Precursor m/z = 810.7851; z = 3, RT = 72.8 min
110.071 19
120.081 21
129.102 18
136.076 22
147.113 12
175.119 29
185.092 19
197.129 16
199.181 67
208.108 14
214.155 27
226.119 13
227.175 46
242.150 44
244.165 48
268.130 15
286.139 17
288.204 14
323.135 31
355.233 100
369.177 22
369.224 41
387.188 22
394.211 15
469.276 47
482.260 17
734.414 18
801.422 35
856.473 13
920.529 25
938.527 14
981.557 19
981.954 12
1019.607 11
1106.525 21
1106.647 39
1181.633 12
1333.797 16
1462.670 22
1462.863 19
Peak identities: y1 +K (147.11); y2 +P (244.17); y4 +PQ (469.28); b2 +LL (227.18); b3 +Q (355.23); y1-H2O (129.10); a2 (199.18); int. PST-H2O (268.13); int. PST (286.14); int. PSTT (387.19); Imm-H (110.07)
Sequences that fit:
#1 LLQLPSTTIENISVSVHQPQPK isolated at M+1 | 0.60
Measured neutral mass: 2429.333 Da (M+1 peak)

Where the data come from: The sample was obtained from Homo sapiens. Conditions of this sample: clinical group: histologically normal; time: adult; material: adrenal gland; extract: SDS-PAGE gel protein fractionation; method: gel fractionation, LTQ Orbitrap Elite; fraction: 06. Protease: trypsin. How were the ions fragmented? By HCD.